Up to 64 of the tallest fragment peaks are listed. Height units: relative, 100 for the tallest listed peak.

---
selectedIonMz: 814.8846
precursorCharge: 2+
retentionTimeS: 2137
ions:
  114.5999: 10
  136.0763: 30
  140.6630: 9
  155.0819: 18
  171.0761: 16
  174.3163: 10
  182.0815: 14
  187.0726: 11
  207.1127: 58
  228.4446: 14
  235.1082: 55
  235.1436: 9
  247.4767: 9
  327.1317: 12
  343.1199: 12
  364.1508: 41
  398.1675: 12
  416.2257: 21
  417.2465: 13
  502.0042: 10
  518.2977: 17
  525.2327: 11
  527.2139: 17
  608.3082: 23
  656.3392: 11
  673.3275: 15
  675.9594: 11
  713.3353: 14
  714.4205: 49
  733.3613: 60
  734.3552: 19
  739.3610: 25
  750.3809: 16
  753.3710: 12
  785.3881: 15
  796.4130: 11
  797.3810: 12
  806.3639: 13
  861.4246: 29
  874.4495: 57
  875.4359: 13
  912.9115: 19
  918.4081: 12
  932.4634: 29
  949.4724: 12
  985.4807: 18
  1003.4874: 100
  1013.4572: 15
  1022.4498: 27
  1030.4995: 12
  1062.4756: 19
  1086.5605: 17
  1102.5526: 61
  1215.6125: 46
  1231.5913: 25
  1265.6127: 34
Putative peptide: AYEYVEC(cam)PVTGAAAK (confidence 99%)
Monoisotopic mass: 1627.7552 Da; Precursor mass error: -0.3 ppm; Matched intensity: 44%; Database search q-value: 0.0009; Organism: Rattus norvegicus; Order not fixed by the main ion series: A1-Y2, P8-V9, G11-K15
Assigned peaks: 136.0763 (Imm-Y), 207.1127 (a_2), 235.1082 (b_2), 364.1508 (b_3), 417.2465 (y_5), 518.2977 (y_6), 527.2139 (b_4), 714.4205 (y_8), 806.3639 (precursor-NH3++), 874.4495 (y_9), 985.4807 (y_10-H2O), 1003.4874 (y_10), 1102.5526 (y_11), 1265.6127 (y_12)

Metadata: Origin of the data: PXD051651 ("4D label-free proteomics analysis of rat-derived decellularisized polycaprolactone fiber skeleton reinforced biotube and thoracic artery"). Biological source: Rattus norvegicus. enzyme=trypsin. Acquisition: HCD on Orbitrap Fusion.